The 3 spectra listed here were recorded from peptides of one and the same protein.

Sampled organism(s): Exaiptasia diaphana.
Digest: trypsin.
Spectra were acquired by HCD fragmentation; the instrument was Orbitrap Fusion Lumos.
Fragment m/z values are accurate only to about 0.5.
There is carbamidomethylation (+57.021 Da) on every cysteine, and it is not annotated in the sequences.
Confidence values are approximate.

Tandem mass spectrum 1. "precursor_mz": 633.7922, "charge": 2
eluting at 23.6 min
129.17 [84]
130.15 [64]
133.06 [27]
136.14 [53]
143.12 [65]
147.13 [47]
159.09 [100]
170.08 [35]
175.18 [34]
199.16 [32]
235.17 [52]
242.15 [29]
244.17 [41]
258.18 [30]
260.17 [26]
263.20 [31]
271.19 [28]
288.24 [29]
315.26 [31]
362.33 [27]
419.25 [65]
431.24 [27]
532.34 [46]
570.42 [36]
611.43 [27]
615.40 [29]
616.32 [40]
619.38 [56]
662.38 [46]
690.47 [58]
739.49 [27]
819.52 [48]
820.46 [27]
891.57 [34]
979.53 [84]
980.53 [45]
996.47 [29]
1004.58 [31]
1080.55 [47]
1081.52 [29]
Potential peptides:
1. WTCEASIGSQK (prob. 0.99)
Labelled peaks: y1-H2O 129.17 | y1 147.13 | y2-NH3 258.18 | a2 260.17 | b2-NH3 271.19 | b2 288.24 | y3 362.33 | y4 419.25 | y5 532.34 | y6 619.38 | y7 690.47 | y8 819.52 | y8 M+1 820.46 | y9 979.53 | y9 M+1 980.53 | y10 1080.55 | y10 M+1 1081.52

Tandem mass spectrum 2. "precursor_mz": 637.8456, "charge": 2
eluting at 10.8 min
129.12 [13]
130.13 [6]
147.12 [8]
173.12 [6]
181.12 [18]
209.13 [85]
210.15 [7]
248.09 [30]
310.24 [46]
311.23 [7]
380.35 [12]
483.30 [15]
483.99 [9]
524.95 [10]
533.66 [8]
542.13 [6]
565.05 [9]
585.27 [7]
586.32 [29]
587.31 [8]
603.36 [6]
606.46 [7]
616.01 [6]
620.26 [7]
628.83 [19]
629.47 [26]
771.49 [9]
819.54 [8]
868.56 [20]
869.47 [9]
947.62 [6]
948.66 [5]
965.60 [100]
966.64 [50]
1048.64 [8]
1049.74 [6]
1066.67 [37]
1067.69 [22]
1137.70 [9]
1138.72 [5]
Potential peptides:
1. HATPPGKPENVK (prob. 0.99)
Labelled peaks: y1-H2O 129.12 | y1 147.12 | a2 181.12 | b2 209.13 | b3 310.24 | y9^2+ 483.30 | y10-H2O^2+ 524.95 | b11^2+ 565.05 | y5 586.32 | y5 M+1 587.31 | parent-H2O^2+ 628.83 | y7 771.49 | y8 868.56 | y8 M+1 869.47 | y9-H2O 947.62 | y9 965.60 | y9 M+1 966.64 | y10-H2O 1048.64 | y10-H2O M+1 1049.74 | y10 1066.67 | y10 M+1 1067.69 | y11 1137.70 | y11 M+1 1138.72

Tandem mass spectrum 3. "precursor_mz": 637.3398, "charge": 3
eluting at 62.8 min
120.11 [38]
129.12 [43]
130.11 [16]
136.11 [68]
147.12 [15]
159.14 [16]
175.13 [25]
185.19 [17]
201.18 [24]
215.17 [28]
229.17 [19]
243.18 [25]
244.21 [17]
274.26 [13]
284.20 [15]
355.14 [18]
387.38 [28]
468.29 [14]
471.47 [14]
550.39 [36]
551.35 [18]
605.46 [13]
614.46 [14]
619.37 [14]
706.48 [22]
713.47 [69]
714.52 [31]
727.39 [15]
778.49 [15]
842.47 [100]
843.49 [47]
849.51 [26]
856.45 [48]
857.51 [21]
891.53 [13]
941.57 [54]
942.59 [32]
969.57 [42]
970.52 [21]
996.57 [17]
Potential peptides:
1. LEMKPGEALVEYYLVR (prob. 0.99)
Labelled peaks: imm Y 136.11 | y1 175.13 | a2 215.17 | b2 243.18 | y2 274.26 | y3 387.38 | y7^2+ 471.47 | y4 550.39 | y5 713.47 | y5 M+1 714.52 | y6 842.47 | y6 M+1 843.49 | b8 856.45 | b8 M+1 857.51 | y7 941.57 | y7 M+1 942.59 | b9 969.57 | b9 M+1 970.52

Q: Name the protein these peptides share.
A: Uncharacterized protein (A0A913Y3E8).

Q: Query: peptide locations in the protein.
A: WTCEASIGSQK (274-284), LEMKPGEALVEYYLVR (343-358), HATPPGKPENVK (480-491).

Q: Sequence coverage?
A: Residue count: 39 covered of 702 total (6%).